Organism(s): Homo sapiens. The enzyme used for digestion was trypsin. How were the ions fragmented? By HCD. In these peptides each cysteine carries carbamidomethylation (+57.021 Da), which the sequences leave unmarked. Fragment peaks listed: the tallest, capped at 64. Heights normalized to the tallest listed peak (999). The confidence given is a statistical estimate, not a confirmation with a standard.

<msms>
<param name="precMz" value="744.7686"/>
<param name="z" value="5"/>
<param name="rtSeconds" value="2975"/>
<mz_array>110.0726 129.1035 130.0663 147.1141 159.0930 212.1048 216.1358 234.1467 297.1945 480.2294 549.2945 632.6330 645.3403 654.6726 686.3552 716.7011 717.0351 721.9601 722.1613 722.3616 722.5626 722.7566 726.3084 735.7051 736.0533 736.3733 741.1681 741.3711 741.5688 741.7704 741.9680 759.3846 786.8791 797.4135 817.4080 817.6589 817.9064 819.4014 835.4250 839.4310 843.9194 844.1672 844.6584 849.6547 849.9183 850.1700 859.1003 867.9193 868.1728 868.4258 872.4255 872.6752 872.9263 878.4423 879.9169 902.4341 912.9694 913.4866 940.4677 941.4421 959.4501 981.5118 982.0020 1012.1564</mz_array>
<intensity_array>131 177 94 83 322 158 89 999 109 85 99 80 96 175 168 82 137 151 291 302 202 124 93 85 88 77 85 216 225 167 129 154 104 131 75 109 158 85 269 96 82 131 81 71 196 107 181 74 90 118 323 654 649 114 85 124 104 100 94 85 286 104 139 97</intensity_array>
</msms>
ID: GGPLEHNYRLKQFHFHWGAIDAWGSEHTVDSK [90%]
Elemental formula: C170H239N49O47 | Mass error: +6.7 ppm | Bonds covered: 16 of 31 | Source protein: Carbonic anhydrase 5B, mitochondrial (CA5B, Q9Y2D0) | Location: 117-148 | Observed mass: 3718.807 Da
Annotated peaks: y1 147.11 | y2 234.15 | y5 549.29 | y6 686.36 | y8 902.43 | y9 959.45 | y9++ 480.23 | y15++ 786.88 | y16++ 879.92 | y17+++ 632.63 | y30^5 721.96 | b3 212.10 | b14++ 839.43 | b15++ 912.97 | b16++ 981.51 | b16+++ 654.67 | b17+++ 716.70 | b18+++ 735.71 | b19+++ 759.38 | b21+++ 835.43 | b22+++ 859.10 | b26+++ 1012.16 | y1-H2O 129.10 | y2-H2O 216.14 | y9-H2O 941.44 | precursor-H2O^5 741.17 | precursor-NH3^5 741.37 | imm. H 110.07 | imm. W 159.09 | b17+++ M+1 717.04 | y30^5 M+1 722.16 | y30^5 M+2 722.36 | y30^5 M+3 722.56 | precursor-NH3^5 M+1 741.57 | precursor-NH3^5 M+2 741.77 | precursor-NH3^5 M+3 741.97